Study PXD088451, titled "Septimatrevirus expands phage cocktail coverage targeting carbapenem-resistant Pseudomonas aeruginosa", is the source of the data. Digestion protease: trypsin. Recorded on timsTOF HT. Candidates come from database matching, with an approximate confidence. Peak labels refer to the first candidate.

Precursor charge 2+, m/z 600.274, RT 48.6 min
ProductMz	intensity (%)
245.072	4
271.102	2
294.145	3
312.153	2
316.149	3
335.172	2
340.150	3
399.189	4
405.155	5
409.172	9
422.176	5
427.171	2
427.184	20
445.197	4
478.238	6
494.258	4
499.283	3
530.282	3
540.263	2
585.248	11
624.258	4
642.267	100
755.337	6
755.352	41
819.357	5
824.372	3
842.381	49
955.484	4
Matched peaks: 245.072 b2, 316.149 DLS internal, 340.150 b3-18, 405.155 y3-17, 422.176 y3, 427.184 b4-18, 445.197 b4, 478.238 y8^2+, 540.263 b5-18, 585.248 y4, 624.258 y5-18, 642.267 y5, 755.352 y6, 824.372 y7-18, 842.381 y7, 955.484 y8
Leading candidate: EDLSLGYSC[Carbamidomethyl]R (99%)
Modified residues: carbamidomethylation on C9; Formula: C49H78N14O19S; Monoisotopic mass: 1198.5288 Da; Protein match: Virion protein (A0A6M4B745); Residues: 126-135; Neutral mass: 1198.533 Da; Order not shown by the fragments: E1-D2, S8-R10